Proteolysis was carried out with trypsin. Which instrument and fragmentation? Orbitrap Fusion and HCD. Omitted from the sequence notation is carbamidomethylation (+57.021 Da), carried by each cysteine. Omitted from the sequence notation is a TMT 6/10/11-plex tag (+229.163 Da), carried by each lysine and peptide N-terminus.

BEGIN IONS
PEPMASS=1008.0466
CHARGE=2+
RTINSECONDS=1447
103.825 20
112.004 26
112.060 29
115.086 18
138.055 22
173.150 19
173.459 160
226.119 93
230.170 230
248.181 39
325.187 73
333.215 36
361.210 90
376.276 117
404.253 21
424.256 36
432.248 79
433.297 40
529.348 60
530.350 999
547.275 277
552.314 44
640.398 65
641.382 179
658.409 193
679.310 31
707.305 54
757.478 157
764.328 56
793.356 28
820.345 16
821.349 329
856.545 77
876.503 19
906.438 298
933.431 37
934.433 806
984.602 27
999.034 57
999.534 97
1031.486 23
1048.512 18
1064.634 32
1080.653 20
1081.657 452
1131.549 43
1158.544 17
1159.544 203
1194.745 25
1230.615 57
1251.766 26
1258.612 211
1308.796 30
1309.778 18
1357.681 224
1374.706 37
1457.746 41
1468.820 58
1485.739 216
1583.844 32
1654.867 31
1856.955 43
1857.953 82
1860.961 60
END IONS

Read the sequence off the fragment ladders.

For the precursor at m/z 1008.0466 in charge state 2+, the neutral mass is 2014.079 Da.

y-ion ladder, read starting at the C-terminus, from H2O plus a proton (19.018):
y1 376.276: +357.258 = K(+229.16)
y2 433.297: +57.021 = G
y3 530.350: +97.053 = P
y4 658.409: +128.059 = Q
y5 757.478: +99.069 = V
y6 856.545: +99.067 = V
y7 984.602: +128.057 = Q
y8 1081.657: +97.055 = P
y9 1194.745: +113.088 = L/I
y10 1251.766: +57.021 = G
y11 1308.796: +57.030 = G
y12 1468.820: +160.024 = C(+57.02)
y13 1583.844: +115.024 = D
y14 1654.867: +71.023 = A
Difference between MH+ and the last y ion: 360.22 = M with the terminal +229.16

b-ion series, N-terminus onward, starting at 1.007 (a proton):
b1 361.210: +360.203 = M with the terminal +229.16
b2 432.248: +71.038 = A
b3 547.275: +115.027 = D
b4 707.305: +160.030 = C(+57.02)
b5 764.328: +57.023 = G
b6 821.349: +57.021 = G
b7 934.433: +113.084 = L/I
b8 1031.486: +97.053 = P
b9 1159.544: +128.058 = Q
b10 1258.612: +99.068 = V
b11 1357.681: +99.069 = V
b12 1485.739: +128.058 = Q
Last b -> MH+ - H2O (whole peptide): 511.34 = a stretch that the mass alone does not identify

For the matched peptide, MADCGGLPQVVQPGK, the calculated mass is 2014.075 Da. The steps do not tell L from I, so the letters chosen there are not shown by the ladders.

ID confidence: almost certain
Annotation:
y1 376.276
y2 433.297
y3 530.350
y4 658.409
y5 757.478
y6 856.545
y7 984.602
y8 1081.657
y9 1194.745
y10 1251.766
y11 1308.796
y12 1468.820
y13 1583.844
y14 1654.867
b1 361.210
b2 432.248
b3 547.275
b4 707.305
b5 764.328
b6 821.349
b7 934.433
b8 1031.486
b9 1159.544
b10 1258.612
b11 1357.681
b12 1485.739
y4-18 640.398
y4-17 641.382
y8-17 1064.634
a1 333.215
a2 404.253
a4 679.310
a6 793.356
a7 906.438
a9 1131.549
a10 1230.615
a12 1457.746
p-18^2 999.034
p-17^2 999.534
PQ internal 226.119
PQV internal 325.187
PQVV internal 424.256
PQVVQ internal 552.314
cleaved tag 230.170